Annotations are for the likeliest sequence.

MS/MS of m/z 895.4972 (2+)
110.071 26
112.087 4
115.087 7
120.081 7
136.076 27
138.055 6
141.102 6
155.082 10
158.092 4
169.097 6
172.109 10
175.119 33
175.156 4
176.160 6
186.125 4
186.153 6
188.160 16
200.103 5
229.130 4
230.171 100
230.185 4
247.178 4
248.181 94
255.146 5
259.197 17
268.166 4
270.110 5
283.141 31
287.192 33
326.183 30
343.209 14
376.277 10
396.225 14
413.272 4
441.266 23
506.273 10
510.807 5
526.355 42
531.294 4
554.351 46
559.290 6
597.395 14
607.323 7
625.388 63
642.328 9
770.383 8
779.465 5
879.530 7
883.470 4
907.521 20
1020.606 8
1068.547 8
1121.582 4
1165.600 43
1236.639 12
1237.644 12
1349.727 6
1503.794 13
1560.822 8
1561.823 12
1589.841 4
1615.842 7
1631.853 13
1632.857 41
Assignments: 112.09 -> imm(R-NH3), 136.08 -> imm(Y), 141.10 -> internal AP-CO, 155.08 -> internal PG, 158.09 -> y(1)-NH3, 169.10 -> internal AP, 175.12 -> y(1), 229.13 -> y(2)-NH3, 230.17 -> whole tag, 259.20 -> a(1), 268.17 -> internal PGL, 283.14 -> internal PGQ, 287.19 -> b(1), 326.18 -> y(3)-NH3, 343.21 -> y(3), 396.23 -> internal PGQI, 413.27 -> a(3), 441.27 -> b(3), 506.27 -> y(4), 526.36 -> a(4), 554.35 -> b(4), 559.29 -> internal PGQIY, 597.40 -> a(5), 607.32 -> y(5), 625.39 -> b(5), 770.38 -> y(6), 779.47 -> b(7), 879.53 -> a(8), 883.47 -> y(7), 907.52 -> b(8), 1020.61 -> b(9), 1068.55 -> y(9), 1165.60 -> y(10), 1236.64 -> y(11), 1237.64 -> y(11) iso1, 1349.73 -> y(12), 1503.79 -> y(14)
Possible peptides:
1. [TMT6plex]-GPGLAPGQIYTYPAR (tentative, 50%)
2. [TMT6plex]-GPGLAPGQLYTYPAR (tentative, 50%)

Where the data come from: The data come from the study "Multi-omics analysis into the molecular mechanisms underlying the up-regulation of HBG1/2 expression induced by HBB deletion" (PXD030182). Derived from Homo sapiens. Recorded for this sample: strain: HUDEP2; material: cells; mixed conditions: wild type and HBB knockout. Peptides were produced with trypsin as the protease. Fragment spectra were generated by HCD and measured on LTQ Orbitrap.